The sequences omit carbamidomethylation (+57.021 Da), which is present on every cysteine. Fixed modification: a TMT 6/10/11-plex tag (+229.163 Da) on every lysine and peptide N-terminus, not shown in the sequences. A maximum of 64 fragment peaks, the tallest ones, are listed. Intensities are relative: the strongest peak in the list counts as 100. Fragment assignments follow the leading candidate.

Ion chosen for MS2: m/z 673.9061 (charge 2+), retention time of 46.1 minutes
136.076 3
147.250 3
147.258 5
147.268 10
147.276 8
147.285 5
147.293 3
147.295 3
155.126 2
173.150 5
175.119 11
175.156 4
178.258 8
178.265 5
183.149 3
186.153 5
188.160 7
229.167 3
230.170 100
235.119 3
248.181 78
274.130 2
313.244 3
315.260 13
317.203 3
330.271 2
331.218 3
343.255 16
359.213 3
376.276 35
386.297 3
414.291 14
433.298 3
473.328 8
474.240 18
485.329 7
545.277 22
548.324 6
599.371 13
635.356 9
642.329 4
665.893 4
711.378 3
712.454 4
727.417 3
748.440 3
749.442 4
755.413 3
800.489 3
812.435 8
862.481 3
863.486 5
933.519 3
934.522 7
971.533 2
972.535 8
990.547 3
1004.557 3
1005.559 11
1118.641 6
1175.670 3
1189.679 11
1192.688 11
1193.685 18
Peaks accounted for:
230.170,tag ion
315.260,a1
343.255,b1
376.276,y1
386.297,a2
414.291,b2
485.329,b3
548.324,y3
599.371,b4
635.356,y4
712.454,b5
748.440,y5
862.481,y6
933.519,y7
971.533,b8
1004.557,y8
Top hit: LAANISGDK 0.99
Mods: only the fixed ones
Chemical formula: C53[13C]8H105N13[15N]2O18
Calculated monoisotopic mass: 1345.7971 Da
Share of listed intensity explained: 40%
Bond coverage: 7 of 8
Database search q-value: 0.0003

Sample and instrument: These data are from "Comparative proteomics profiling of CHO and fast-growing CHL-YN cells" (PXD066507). This sample is of Cricetulus griseus origin. Conditions of this sample: tmt channels: CHO-K1-IgG cells, CHL-YN-IgG cells, lung tissue (triplicates); fraction: 12. Proteins were digested with trypsin. The mass spectrometer used was Orbitrap Fusion Lumos, with HCD as the fragmentation method.